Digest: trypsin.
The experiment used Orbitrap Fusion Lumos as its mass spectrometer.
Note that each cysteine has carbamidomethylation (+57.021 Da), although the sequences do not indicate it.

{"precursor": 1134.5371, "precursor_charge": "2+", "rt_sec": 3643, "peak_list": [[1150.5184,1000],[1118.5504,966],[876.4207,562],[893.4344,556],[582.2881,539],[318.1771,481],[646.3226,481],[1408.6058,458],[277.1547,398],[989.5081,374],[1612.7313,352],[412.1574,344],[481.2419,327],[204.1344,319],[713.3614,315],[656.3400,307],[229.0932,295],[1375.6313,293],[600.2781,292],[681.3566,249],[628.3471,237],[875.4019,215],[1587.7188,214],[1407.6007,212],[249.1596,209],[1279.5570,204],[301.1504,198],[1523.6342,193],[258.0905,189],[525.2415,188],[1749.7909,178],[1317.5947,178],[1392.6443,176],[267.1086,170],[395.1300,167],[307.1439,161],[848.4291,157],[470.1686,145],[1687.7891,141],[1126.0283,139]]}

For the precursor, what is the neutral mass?
It comes to 2267.060 Da, via (m/z − 1.00728) × 2.

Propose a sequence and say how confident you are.
YLIEHGYLEPCPDVTYNGK [very strong, 99%]

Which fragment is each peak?
204.1344 [y2], 249.1596 [a2], 258.0905 [int(PC)], 267.1086 [int(EH)], 277.1547 [b2], 301.1504 [y3-NH3], 318.1771 [y3], 470.1686 [int(PCPD)], 481.2419 [y4], 582.2881 [y5], 628.3471 [a5], 656.3400 [b5], 681.3566 [y6], 713.3614 [b6], 848.4291 [a7], 875.4019 [y15++], 876.4207 [b7], 893.4344 [y8], 989.5081 [b8], 1118.5504 [b9], 1126.0283 [prec-NH3++], 1150.5184 [y10], 1279.5570 [y11], 1375.6313 [b11], 1392.6443 [y12], 1587.7188 [b13], 1612.7313 [y14], 1749.7909 [y15]

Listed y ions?
y2, y3, y4, y5, y6, y8, y10, y11, y12, y14 and y15.